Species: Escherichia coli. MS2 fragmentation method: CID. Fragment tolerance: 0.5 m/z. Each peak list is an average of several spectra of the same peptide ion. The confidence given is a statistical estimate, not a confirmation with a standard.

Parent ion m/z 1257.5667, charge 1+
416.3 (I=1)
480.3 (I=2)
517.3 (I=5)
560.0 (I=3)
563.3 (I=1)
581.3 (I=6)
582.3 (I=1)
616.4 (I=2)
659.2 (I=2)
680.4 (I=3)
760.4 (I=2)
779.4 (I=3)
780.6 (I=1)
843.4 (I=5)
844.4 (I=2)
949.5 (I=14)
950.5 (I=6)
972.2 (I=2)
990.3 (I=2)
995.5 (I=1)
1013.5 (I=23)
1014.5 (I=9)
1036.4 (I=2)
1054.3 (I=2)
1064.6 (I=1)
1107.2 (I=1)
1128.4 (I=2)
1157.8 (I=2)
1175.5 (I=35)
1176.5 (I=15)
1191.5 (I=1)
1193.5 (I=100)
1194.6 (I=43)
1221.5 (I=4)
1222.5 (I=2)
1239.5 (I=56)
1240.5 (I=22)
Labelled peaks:
mz,ion
581.3,y5
680.4,y6
843.4,y7
1013.5,y9
1239.5,parent-H2O
582.3,y5 isotope
844.4,y7 isotope
1014.5,y9 isotope
First choice: EDGIYVTM(ox)EGK, firm, 99%
Modifications: oxidation on M8 | Theoretical neutral mass: 1256.5595 Da | Intensity explained: 27% | Cleavages seen: 4 of 10 | Protein match: Dihydrolipoyl dehydrogenase (lpdA, P0A9P0) | Residues: 245-255 | Organism: Escherichia coli | Order not fixed by the main ion series: E1-D2, G3-I4, T7-K11